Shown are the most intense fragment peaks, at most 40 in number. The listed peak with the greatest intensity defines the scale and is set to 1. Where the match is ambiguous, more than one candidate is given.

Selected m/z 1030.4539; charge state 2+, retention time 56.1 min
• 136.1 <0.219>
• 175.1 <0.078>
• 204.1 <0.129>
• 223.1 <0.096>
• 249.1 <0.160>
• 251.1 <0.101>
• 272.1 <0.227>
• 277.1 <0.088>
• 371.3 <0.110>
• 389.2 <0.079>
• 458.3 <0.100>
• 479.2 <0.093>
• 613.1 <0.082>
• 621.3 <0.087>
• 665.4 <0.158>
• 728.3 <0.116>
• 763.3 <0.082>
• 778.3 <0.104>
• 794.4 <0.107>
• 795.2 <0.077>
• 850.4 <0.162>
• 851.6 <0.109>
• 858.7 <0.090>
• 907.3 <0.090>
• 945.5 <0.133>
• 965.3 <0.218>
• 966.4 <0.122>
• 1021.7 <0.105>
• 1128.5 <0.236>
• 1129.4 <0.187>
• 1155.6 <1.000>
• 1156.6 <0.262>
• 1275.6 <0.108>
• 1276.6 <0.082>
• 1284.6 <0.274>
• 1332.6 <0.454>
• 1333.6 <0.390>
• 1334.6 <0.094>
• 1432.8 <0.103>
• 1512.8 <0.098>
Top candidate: SYYTNVGFYN[Deamidated]SAAYGEPR - 98%
Precursor mass error: -1.3 ppm; Matched intensity: 50%; Bonds covered: 11 of 17; Precursor neutral mass: 2058.893 Da; Residues the ladder does not order: S1-Y2, Y3-V6, G15-E16
Marked peaks:
- 136.1: imm. Y
- 175.1: y1
- 223.1: a2
- 251.1: b2
- 272.1: y2
- 458.3: y4
- 621.3: y5
- 728.3: b6
- 763.3: y7
- 850.4: y8
- 851.6: y8 isotope
- 965.3: y9
- 966.4: y9 isotope
- 1021.7: prec-H2O++
- 1128.5: y10
- 1129.4: y10 isotope
- 1275.6: y11
- 1276.6: y11 isotope
- 1332.6: y12
- 1333.6: y12 isotope

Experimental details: Enzymatic digestion was performed using trypsin. Setup: Orbitrap Fusion, HCD. Fragment tolerance: 0.5 m/z.